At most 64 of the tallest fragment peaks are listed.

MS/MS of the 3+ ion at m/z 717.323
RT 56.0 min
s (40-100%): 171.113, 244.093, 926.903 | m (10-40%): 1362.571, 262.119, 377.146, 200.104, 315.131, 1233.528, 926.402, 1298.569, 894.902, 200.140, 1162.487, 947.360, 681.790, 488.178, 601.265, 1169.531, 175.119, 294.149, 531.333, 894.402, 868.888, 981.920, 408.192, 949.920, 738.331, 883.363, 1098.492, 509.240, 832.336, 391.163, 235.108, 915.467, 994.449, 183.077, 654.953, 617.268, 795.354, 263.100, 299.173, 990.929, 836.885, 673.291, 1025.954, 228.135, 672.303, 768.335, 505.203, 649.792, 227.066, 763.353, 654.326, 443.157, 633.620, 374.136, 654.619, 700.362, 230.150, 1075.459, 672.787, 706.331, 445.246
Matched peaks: 171.113 [b2] | 230.150 [y2-CH4SO] | 294.149 [y2] | 299.173 [b3] | 315.131 [AQD internal] | 377.146 [DFN internal] | 391.163 [y3-NH3] | 408.192 [y3] | 505.203 [QDFN internal] | 509.240 [y4] | 617.268 [y10++] | 649.792 [y11-CH4SO++] | 672.303 [y5] | 672.787 [y11-H2O++] | 673.291 [y11-H2O++ iso1] | 681.790 [y11++] | 706.331 [y12-CH4SO++] | 738.331 [y12++] | 763.353 [y13-CH4SO++] | 768.335 [y6-CH4SO] | 795.354 [y13++] | 832.336 [y6] | 836.885 [y14-CH4SO++] | 868.888 [y14++] | 883.363 [y7-CH4SO] | 894.402 [y15-CH4SO++] | 894.902 [y15-CH4SO++ iso1] | 926.402 [y15++] | 926.903 [y15++ iso1] | 947.360 [y7] | 981.920 [y16-NH3++] | 1025.954 [y17++] | 1075.459 [y8] | 1098.492 [y9-CH4SO] | 1162.487 [y9] | 1169.531 [y10-CH4SO] | 1233.528 [y10] | 1298.569 [y11-CH4SO] | 1362.571 [y11]
Candidate sequences:
1. VAQDFNIEASKDC[+57.0215]YTNM[+15.9949]K, probability 99%
Mods: carbamidomethylation on C13 and oxidation on M17; Monoisotopic mass: 2148.9456 Da; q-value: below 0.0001; Observed mass: 2148.947 Da; Order not fixed by the main ion series: M17-K18

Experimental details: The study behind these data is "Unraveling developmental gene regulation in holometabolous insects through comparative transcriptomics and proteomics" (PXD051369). The origin of the sample is Bombyx mori. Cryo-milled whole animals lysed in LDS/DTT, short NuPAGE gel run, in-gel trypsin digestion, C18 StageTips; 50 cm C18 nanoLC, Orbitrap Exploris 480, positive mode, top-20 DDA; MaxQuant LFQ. The sample: material: whole animal; time: pupa, day 3 post-pupation; stage: pupa. Digest: trypsin. Mass spectrometer: Orbitrap Exploris 480. Fragmentation method: HCD.